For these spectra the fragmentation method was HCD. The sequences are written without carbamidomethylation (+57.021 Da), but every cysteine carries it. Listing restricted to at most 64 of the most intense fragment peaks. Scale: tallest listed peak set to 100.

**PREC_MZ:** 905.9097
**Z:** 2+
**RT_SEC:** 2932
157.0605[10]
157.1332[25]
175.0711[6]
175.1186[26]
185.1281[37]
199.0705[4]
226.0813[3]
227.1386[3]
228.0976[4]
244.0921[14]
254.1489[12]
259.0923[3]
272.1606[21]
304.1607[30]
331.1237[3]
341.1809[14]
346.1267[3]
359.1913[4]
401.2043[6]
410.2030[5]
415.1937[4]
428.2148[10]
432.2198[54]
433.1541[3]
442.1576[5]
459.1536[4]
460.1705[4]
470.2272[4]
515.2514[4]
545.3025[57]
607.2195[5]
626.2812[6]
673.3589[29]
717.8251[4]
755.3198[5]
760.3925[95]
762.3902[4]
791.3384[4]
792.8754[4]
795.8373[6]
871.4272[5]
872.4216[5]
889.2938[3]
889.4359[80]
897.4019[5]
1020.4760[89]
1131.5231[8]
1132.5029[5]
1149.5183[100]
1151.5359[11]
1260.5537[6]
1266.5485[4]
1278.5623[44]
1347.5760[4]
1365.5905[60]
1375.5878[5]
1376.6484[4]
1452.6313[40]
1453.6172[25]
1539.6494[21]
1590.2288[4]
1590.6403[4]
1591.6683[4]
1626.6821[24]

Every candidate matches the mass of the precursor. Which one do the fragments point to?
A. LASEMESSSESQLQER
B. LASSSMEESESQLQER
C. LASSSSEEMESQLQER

C
Matched b and y ions: 12 for A, 14 for B and 18 for C.

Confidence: 0.99
Peak annotations: y9 1149.5183 | y6 760.3925 | y8 1020.4760 | y7 889.4359 | y11 1365.5905 | y4 545.3025 | y3 432.2198 | y10 1278.5623 | y12 1452.6313 | b2 185.1281 | y2 304.1607 | y5 673.3589 | y1 175.1186 | a2 157.1332 | y14 1626.6821 | b3 272.1606 | y13 1539.6494 | b4-H2O 341.1809 | b3-H2O 254.1489 | b5-H2O 428.2148 | SS-H2O internal 157.0605 | SS internal 175.0711 | y10-H2O 1260.5537 | parent-NH3++ 897.4019 | y7-H2O 871.4272 | b4 359.1913 | y11-H2O 1347.5760 | b8 791.3384 | y3-NH3 415.1937 | EE internal 259.0923 | SEE internal 346.1267 | SSEE internal 433.1541